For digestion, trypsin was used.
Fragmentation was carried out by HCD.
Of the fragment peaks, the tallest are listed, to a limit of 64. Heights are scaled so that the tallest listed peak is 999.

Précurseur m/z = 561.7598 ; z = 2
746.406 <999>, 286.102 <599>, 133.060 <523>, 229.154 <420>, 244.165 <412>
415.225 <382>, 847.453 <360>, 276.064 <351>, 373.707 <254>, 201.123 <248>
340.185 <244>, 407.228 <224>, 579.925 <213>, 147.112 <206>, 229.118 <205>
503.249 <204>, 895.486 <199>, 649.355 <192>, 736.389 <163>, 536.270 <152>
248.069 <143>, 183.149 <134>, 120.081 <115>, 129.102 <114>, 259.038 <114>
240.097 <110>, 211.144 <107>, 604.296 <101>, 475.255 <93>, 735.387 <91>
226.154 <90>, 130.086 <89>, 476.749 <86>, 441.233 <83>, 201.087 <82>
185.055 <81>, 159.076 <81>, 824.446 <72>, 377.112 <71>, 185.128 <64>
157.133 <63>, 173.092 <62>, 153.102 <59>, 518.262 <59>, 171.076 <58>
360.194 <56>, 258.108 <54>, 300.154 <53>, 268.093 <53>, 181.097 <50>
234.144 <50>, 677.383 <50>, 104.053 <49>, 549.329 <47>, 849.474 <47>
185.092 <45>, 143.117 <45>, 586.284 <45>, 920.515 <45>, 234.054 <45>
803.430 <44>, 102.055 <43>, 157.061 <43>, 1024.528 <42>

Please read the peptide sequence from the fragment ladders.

In neutral form, the 2+ precursor at m/z 561.7598 has a mass of 1121.505 Da.

From the C-terminus, the y series, with water plus one proton (19.018) as its origin:
y1 147.112: +128.094 = K
y2 244.165: +97.053 = P
y3 407.228: +163.063 = Y
y4 536.270: +129.042 = E
y5 649.355: +113.085 = L/I
y6 746.406: +97.051 = P
y7 847.453: +101.047 = T
Taking the last y ion from MH+ leaves 275.06 = a gap (could be C(+57.02) + D, in either order)

b series, N-terminal residue first, counted from a proton (1.007):
b2 276.064: +275.057 = a gap (could be C(+57.02) + D, in either order)
b3 377.112: +101.048 = T

Combined: [275.057 Da]TPLEYPK. These steps give only the mass of each gap. L is written for L/I.

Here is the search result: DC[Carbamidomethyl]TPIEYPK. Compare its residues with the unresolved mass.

DC[Carbamidomethyl] accounts for the 275.057 gap (calc. 275.058).
Peptide mass: 1121.506 Da (calculated).

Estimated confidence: 99%
Assigned peaks:
- y6, 746.406
- y2, 244.165
- y7-H2O++, 415.225
- y7, 847.453
- b2, 276.064
- y6++, 373.707
- int PIE, 340.185
- y3, 407.228
- y1, 147.112
- int PIEY, 503.249
- y5, 649.355
- y4, 536.270
- a2, 248.069
- int PI-CO, 183.149
- y1-H2O, 129.102
- int PI, 211.144
- y2-H2O, 226.154
- y1-NH3, 130.086
- int TPIE, 441.233
- b3, 377.112
- y4-H2O, 518.262
- immonium E, 102.055